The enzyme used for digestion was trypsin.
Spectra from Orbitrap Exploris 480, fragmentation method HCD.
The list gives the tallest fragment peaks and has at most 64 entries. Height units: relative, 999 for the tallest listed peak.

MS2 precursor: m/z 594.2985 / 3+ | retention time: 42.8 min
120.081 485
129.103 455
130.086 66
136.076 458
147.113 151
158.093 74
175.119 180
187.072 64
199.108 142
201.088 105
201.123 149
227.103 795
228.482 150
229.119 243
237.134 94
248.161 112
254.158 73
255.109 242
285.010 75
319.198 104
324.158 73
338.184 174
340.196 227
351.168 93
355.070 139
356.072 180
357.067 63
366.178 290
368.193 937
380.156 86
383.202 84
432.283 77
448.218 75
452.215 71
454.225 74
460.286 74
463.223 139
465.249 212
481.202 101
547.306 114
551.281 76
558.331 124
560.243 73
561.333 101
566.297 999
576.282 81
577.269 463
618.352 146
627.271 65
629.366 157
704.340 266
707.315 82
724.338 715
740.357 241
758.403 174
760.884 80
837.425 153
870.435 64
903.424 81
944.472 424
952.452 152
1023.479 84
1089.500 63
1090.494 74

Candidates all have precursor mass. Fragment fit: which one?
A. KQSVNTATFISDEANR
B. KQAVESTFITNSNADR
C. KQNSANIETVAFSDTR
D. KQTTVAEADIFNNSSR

The answer is D, KQTTVAEADIFNNSSR.

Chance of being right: 99%
Ion assignments:
  120.081 b2-H2O^2+
  158.093 y1-NH3
  175.119 y1
  340.196 b3-H2O
  463.223 y4
  558.331 b5
  560.243 y5-NH3
  577.269 y5
  629.366 b6
  707.315 y6-NH3
  724.338 y6
  758.403 b7
  837.425 y7
  944.472 b9
  952.452 y8
  1023.479 y9